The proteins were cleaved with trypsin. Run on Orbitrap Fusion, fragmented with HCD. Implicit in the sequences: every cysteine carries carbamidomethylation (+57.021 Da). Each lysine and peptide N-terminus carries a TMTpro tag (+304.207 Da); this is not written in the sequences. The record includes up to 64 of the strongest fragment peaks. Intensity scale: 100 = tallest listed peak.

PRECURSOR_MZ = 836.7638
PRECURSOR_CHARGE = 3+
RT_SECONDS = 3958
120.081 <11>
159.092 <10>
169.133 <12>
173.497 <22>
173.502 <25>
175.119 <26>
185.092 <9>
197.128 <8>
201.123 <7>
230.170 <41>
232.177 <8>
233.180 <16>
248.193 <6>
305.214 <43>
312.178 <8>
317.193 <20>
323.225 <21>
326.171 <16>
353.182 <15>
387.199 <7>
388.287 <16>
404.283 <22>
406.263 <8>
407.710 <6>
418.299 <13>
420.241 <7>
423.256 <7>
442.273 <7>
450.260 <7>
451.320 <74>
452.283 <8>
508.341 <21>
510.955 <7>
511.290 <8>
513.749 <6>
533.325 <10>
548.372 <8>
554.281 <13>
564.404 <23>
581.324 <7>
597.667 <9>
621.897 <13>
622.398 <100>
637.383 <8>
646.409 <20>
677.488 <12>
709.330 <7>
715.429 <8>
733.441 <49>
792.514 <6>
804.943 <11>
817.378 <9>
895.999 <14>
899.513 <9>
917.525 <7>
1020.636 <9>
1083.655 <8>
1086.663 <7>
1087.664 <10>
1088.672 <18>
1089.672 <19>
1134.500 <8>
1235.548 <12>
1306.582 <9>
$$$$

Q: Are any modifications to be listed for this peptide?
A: No, nothing to report.

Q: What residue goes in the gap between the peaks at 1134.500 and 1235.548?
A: The spacing comes out at 101.048. That corresponds to threonine (T), residue mass 101.048.

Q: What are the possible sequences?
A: LDLSPSVSVATSTEQQEDAAR (prob. 99%)

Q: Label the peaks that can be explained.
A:
175.119 y1
305.214 intact tag
317.193 y3
418.299 b1
533.325 b2
646.409 b3
715.429 b4-H2O
733.441 b4
817.378 y7
899.513 b6-H2O
917.525 b6
1134.500 y10
1235.548 y11
1306.582 y12

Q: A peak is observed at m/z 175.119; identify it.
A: You are looking at y1 at m/z 175.119, which corresponds to the last residue (R), charge 1+.

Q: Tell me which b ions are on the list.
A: b1, b2, b3, b4 and b6.

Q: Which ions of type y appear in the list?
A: y1, y3, y7, y10, y11 and y12.

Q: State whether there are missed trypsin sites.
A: Zero missed sites.